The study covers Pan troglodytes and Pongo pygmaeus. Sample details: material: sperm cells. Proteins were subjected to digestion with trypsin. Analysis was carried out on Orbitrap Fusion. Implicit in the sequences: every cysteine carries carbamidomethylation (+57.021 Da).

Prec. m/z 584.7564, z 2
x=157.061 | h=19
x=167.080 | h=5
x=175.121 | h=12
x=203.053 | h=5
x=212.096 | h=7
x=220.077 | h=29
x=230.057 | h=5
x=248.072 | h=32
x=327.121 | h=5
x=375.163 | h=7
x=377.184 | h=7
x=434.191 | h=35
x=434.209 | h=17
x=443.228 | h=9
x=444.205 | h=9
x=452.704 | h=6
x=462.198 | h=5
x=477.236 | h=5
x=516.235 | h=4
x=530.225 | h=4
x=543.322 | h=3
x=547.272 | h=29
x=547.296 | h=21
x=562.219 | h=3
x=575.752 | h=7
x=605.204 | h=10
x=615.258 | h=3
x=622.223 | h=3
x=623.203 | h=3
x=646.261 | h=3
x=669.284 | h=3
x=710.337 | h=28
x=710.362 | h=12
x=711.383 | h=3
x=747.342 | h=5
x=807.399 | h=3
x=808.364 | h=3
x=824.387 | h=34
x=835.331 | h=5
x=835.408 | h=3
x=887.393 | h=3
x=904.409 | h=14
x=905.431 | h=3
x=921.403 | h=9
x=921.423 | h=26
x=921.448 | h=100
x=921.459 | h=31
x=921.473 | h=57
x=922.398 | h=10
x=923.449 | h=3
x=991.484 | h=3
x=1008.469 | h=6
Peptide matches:
1. CSPNYLGSDR (99%)
PTMs: only the fixed ones | Elemental formula: C47H73N15O18S | Precursor mass error: +0.3 ppm | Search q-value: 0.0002
Peak labels:
| m/z | ion |
|---|---|
| 921.448 | y8 |
| 434.191 | y4 |
| 824.387 | y7 |
| 248.072 | b2 |
| 220.077 | a2 |
| 710.337 | y6 |
| 904.409 | y8-17 |
| 175.121 | y1 |
| 605.204 | b5-17 |
| 377.184 | y3 |
| 375.163 | internal-PNY |
| 575.752 | precursor-18(2+) |
| 452.704 | y8-17(2+) |
| 1008.469 | y9 |
| 230.057 | b2-18 |
| 462.198 | internal-SPNY |
| 622.223 | b5 |